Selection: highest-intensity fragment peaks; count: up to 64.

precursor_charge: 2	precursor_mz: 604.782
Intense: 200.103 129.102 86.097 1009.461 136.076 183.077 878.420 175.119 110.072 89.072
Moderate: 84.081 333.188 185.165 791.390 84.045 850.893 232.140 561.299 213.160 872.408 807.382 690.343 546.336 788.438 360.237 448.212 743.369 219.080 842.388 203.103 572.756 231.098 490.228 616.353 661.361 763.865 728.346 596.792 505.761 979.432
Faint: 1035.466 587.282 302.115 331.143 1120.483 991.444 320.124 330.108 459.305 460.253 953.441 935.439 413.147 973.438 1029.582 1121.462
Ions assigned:
y1+: 175.119
y3+: 333.188
y4+: 448.212
y5+: 561.299
y6+: 690.343
y7+: 791.390
y8+: 878.420
y9+: 1009.461
b2+: 200.103
b3+: 331.143
y9-H2O+: 991.444
b2-NH3+: 183.077
int(TE-CO): 203.103
int(MS): 219.080
int(TE): 231.098
Imm-E-H2O: 84.045
Imm-L/I: 86.097
Matches:
1) AQMSTEIDSAR	0.99
Theoretical neutral mass: 1207.5503 Da
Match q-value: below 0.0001
Source protein: Telomere-associated protein RIF1 (Rif1, Q6PR54)
Organism: Mus musculus
Measured neutral mass: 1207.549 Da

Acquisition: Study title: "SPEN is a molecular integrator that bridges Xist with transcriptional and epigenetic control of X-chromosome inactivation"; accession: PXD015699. This sample is of Mus musculus origin. Experimental condition: material: nuclear extract; extract: GFP-trap immunoprecipitate. The protein sample was treated with trypsin for digestion. Run on Q Exactive HF-X, fragmented with HCD.